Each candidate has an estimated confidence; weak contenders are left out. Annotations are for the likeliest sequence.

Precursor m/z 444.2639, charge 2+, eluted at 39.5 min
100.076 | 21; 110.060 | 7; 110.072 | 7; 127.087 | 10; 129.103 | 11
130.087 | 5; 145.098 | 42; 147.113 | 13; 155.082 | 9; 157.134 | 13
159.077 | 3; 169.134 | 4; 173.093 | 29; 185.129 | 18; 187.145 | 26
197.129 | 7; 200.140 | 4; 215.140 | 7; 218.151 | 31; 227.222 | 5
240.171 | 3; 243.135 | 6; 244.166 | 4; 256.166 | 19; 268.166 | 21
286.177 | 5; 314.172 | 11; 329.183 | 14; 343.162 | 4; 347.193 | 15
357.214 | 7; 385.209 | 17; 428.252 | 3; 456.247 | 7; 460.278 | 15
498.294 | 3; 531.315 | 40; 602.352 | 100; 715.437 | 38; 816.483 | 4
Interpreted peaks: y1+ +K at 147.113; y2+ +A at 218.151; y3+ +E at 347.193; y4+ +L at 460.278; y5+ +A at 531.315; y6+ +A at 602.352; y7+ +I at 715.437; y8+ +T at 816.483; b2+ +AT at 173.093; b3+ +I at 286.177; b4+ +A at 357.214; b5+ +A at 428.252; y1-H2O+ at 129.103; y1-NH3+ at 130.087; y2-H2O+ at 200.140; y3-H2O+ at 329.183; b2-H2O+ at 155.082; b3-H2O+ at 268.166; a2+ at 145.098; int(IA-CO) at 157.134; int(IA) at 185.129; int(TI-CO) at 187.145; int(TI-H2O) at 197.129; int(TI) at 215.140; int(LE) at 243.135; int(IAA) at 256.166; int(ALE) at 314.172; int(AALE) at 385.209
Suggested sequence: ATIAALEAK (prob. 99%)
Chemical formula: C39H70N10O13
Precursor error: +1.0 ppm
Explained intensity: 87%
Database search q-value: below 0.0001
Measured neutral mass: 886.513 Da
Order not fixed by the main ion series: none

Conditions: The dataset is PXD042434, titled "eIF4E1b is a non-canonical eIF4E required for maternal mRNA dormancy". Taxon: Danio rerio. The study asks how the germline-specific cap-binding protein eIF4E1b stores and represses maternal mRNAs in zebrafish. Interaction partners were identified by anti-GFP immunoprecipitation with mass spectrometry from oocytes and embryos expressing GFP-tagged eIF4E1b or eIF4E1c, with wild-type lysates as bead controls. TMT proteomics of embryo stages and proteomics of mutant gonads were also performed. Digestion of the proteins employed trypsin. These are HCD spectra.